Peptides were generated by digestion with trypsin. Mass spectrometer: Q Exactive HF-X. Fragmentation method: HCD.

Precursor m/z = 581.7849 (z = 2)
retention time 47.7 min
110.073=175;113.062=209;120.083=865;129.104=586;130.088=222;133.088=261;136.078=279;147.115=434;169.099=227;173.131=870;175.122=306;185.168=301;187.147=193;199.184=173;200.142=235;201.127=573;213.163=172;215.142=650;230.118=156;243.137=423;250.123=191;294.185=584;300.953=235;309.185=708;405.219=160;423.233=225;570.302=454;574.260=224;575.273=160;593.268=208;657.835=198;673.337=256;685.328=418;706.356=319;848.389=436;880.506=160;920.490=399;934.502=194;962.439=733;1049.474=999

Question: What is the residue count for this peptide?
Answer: 9 amino acid residues.

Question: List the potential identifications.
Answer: LSNYDFEFK
Confidence: confident

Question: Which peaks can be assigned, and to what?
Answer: y1+ +K (147.115); y2+ +F (294.185); y3+ +E (423.233); y4+ +F (570.302); y5+ +D (685.328); y6+ +Y (848.389); y7+ +N (962.439); y8+ +S (1049.474); b2+ +LS (201.127); b5+ +NYD (593.268); y1-H2O+ (129.104); y1-NH3+ (130.088); y3-H2O+ (405.219); a2+ (173.131); Imm-F (120.083); Imm-Y (136.078)

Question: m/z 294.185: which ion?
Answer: The peak at m/z 294.185 is the ion y2+, which here means the last 2 residues (FK), charge 1+.